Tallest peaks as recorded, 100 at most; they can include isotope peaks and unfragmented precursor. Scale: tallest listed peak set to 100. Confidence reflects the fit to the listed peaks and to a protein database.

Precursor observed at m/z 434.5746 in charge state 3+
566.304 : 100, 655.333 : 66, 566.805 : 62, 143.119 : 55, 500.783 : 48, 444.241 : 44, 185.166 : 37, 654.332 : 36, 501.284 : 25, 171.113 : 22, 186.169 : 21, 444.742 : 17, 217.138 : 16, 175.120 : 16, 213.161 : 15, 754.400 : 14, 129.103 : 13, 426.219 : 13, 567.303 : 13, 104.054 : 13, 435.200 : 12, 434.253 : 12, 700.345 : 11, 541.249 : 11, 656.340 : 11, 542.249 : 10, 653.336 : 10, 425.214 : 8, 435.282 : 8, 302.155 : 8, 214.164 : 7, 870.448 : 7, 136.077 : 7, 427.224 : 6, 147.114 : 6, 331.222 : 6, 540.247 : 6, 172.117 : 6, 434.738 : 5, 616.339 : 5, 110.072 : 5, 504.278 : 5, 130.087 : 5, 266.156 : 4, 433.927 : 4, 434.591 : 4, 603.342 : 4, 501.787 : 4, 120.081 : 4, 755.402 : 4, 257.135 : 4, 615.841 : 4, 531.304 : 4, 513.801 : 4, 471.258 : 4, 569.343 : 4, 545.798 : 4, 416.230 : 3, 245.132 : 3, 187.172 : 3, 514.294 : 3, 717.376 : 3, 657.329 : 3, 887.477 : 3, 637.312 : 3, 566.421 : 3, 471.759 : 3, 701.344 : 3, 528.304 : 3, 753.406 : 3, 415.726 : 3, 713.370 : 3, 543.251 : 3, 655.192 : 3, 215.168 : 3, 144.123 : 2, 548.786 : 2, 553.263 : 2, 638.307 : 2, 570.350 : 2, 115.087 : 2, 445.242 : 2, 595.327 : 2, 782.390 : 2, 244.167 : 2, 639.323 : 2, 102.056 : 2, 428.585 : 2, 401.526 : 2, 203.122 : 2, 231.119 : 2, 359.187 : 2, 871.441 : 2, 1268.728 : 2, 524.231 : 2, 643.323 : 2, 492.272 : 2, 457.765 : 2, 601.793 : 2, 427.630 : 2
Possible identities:
1) AVMLGLGEAERR (confidence 99%)
Modified residues: none
Calculated mass: 1300.6922 Da
Precursor mass error: +7.5 ppm
Bond coverage: 9 of 11
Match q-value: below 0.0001
Source protein: 4-hydroxybenzoate decarboxylase subunit C (DEACI_2493, A0A8S0WPC2)
Protein positions: 440-451
Stretches of unproven order: G7-E8, A9-E10
Ion assignments: 566.304 -> y10++, 566.805 -> y10++ isotope, 143.119 -> a2, 500.783 -> y9++, 444.241 -> y8++, 501.284 -> y9++ isotope, 171.113 -> b2, 444.742 -> y8++ isotope, 217.138 -> internal ML-CO, 175.120 -> y1, 567.303 -> y10++ 2nd isotope, 104.054 -> M immonium, 700.345 -> y6-NH3, 302.155 -> b3, 870.448 -> y8-NH3, 331.222 -> y2, 172.117 -> b2 isotope, 616.339 -> y11++ isotope, 266.156 -> y4++, 501.787 -> y9++ 2nd isotope, 615.841 -> y11++, 531.304 -> y4, 245.132 -> internal ML, 717.376 -> y6, 887.477 -> y8, 701.344 -> y6-NH3 isotope, 753.406 -> b8-H2O, 415.726 -> y7++, 144.123 -> a2 isotope, 445.242 -> y8++ 2nd isotope, 102.056 -> E immonium, 203.122 -> internal VM-CO, 231.119 -> internal VM, 359.187 -> y6++, 643.323 -> y5-NH3, 492.272 -> y9-NH3++

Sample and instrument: The biological source of the sample is Acididesulfobacillus acetoxydans. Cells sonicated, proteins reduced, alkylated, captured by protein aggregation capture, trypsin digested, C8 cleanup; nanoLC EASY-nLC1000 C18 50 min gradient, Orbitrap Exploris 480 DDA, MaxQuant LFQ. Sample conditions: strain: DSM 29876; material: cells; medium: anoxic basal medium with glycerol and yeast extract; time: mid-exponential phase; treatment: nitrate as electron acceptor (20 mM nitrate). Protease: trypsin. Which instrument and fragmentation? Orbitrap Exploris 480 and HCD.